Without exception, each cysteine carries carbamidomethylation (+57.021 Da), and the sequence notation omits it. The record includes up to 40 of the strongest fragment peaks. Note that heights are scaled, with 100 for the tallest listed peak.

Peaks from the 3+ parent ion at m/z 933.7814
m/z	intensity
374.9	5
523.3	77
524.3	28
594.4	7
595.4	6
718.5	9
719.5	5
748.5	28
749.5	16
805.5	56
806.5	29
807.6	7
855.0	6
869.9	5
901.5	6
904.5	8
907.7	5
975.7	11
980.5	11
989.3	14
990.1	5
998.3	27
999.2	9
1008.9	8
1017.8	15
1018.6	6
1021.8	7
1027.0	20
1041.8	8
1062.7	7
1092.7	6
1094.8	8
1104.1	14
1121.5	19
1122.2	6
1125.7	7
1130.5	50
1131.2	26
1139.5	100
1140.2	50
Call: RSTLFLSTDAGDEDGGDSGLGPGAPPGPR
Match confidence: fairly confident
PTMs: none; Molecular formula: C117H183N35O45; Theoretical neutral mass: 2798.3107 Da; Precursor error: +4.2 ppm; Explained intensity: 64%; Backbone bonds with an ion: 7 of 28; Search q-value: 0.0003; Protein match: SH3 and multiple ankyrin repeat domains protein 1 (Shank1, D3YZU1); Residues: 1257-1285; Organism: Mus musculus; Measured neutral mass: 2798.322 Da; Stretches of unproven order: R1-L6, S7-A10, G11-D17, G19-G21, P22-G23, P25-R29
Ion assignments:
374.9	y8++
523.3	y5
524.3	y5 13C
594.4	y6
718.5	b6
719.5	b6 13C
748.5	y8
749.5	y8 13C
805.5	y9 or b7
901.5	y10-NH3
975.7	y11
998.3	b20++ or y22++
1027.0	b21++
1041.8	y23++
1062.7	y12
1092.7	b10
1094.8	b23-H2O++
1130.5	b24-H2O++ or b24-NH3++
1139.5	b24++

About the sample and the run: Species listed for the study: Mus musculus and Rattus norvegicus. The sample: material: brain membrane fraction; treatment: affinity purification with anti-CAC1E; method: Orbitrap Elite, CID top10. Enzyme used for proteolysis: trypsin. The peptide ions were fragmented by CID. Fragment masses are of low resolution, good to about 0.5 m/z.